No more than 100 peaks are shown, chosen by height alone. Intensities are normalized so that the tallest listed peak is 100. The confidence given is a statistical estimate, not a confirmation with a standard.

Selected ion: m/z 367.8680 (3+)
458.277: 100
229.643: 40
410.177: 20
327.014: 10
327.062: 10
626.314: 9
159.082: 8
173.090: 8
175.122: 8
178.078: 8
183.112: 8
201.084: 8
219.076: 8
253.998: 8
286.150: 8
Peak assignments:
y1 175.122
y4 458.277
y4 2+ 229.643
b7-H2O 626.314
Proposed sequence: VSAAESVPVSR
Conf.: 60%
Next best: anything else (confidence 40%)

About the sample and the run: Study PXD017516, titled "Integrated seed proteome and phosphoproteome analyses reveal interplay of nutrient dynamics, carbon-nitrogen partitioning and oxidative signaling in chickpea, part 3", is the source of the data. The sample was prepared from Cicer arietinum. Protease used: trypsin. The mass spectrometer was TripleTOF 6600.